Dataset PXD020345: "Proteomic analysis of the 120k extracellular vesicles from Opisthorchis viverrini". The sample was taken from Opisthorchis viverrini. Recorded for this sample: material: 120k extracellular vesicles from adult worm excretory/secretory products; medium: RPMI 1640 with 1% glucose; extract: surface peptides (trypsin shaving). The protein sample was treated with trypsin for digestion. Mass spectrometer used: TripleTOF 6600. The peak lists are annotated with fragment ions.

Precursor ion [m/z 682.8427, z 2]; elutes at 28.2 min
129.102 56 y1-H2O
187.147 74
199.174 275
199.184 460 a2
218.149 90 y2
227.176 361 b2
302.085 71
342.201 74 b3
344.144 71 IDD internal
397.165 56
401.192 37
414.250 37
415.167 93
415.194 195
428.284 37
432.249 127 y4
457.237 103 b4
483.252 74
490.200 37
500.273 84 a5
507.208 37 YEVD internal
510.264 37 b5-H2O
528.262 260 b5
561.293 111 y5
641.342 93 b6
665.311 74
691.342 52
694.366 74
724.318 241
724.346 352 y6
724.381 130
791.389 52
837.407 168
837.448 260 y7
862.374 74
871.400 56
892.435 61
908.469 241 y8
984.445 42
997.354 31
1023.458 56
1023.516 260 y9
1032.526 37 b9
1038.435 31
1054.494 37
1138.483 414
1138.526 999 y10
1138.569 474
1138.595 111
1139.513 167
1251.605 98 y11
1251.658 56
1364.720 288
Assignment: LIDDAIYEVDAK [probable]
Modifications: none
Monoisotopic mass: 1363.6871 Da
Share of listed intensity explained: 53%
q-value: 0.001
Source protein: Translationally-controlled tumor protein homolog (T265_11216, A0A074ZYF9)
Residues: 10-21
Observed mass: 1363.671 Da
Order not fixed by the main ion series: A11-K12